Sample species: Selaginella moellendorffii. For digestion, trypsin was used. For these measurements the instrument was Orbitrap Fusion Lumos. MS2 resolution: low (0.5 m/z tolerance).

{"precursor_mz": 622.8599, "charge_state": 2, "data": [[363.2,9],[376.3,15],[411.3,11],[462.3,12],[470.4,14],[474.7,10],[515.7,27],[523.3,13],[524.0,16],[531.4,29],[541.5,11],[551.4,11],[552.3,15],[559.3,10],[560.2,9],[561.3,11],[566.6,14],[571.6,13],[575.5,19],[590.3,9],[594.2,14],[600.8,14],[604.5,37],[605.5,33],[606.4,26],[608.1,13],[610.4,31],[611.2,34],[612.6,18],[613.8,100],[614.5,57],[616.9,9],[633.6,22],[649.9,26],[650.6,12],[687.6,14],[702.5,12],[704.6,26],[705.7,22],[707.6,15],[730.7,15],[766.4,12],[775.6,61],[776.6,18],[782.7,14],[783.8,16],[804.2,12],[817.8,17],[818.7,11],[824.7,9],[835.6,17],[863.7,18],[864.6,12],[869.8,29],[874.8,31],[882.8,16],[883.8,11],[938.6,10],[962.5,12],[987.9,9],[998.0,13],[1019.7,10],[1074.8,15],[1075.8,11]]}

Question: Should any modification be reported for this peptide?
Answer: Negative.

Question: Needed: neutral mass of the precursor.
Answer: Multiplying (m/z − 1.00728) by 2 gives a neutral mass of 1243.705 Da.

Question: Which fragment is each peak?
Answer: 462.3 (y4), 575.5 (y5), 704.6 (y6), 775.6 (y7), 874.8 (y8), 987.9 (y9), 1074.8 (y10), 470.4 (b5), 541.5 (b6), 783.8 (b8), 882.8 (b9), 998.0 (b10), 613.8 (prec-18^2), 776.6 (y7 13C), 883.8 (b9 13C), 1075.8 (y10 13C)

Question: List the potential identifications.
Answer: VASLVAELVDTK (0.99)